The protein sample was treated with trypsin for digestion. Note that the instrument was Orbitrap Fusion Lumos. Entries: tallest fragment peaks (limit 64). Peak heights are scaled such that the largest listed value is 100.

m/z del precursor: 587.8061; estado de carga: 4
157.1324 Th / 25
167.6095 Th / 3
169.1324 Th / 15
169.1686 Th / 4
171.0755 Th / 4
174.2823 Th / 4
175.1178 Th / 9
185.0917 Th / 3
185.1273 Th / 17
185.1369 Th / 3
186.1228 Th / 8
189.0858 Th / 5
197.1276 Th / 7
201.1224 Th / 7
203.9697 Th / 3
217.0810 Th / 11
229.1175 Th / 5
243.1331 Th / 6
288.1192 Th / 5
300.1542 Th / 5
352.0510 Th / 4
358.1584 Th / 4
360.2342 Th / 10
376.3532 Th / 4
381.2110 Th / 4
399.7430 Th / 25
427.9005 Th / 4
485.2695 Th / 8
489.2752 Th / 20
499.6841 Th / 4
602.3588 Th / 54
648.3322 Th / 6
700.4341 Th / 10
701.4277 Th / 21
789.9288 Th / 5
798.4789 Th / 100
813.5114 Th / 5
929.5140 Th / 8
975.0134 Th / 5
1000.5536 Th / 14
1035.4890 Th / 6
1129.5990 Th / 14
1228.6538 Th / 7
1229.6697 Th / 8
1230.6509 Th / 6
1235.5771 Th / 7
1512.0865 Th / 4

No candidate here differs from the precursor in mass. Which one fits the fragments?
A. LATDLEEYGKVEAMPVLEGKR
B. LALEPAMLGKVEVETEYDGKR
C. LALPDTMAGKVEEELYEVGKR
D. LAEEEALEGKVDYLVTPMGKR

Answer: A, LATDLEEYGKVEAMPVLEGKR. Matching b and y ions: 12 for A, 3 for B, 3 for C and 3 for D.

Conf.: confident
Fragment matches: y1 (175.1178), y3 (360.2342), y4 (489.2752), y5 (602.3588), y6 (701.4277), y7 (798.4789), y7²⁺ (399.7430), y8 (929.5140), y9 (1000.5536), y10 (1129.5990), y11 (1228.6538), b2 (185.1273), a2 (157.1324), int PV-CO (169.1324), int GK (186.1228), int TD-CO (189.0858), int PV (197.1276), int DL-CO (201.1224), int TD (217.0810), int DL (229.1175), int LE (243.1331), int ATD (288.1192), int VEA (300.1542), int DLE (358.1584)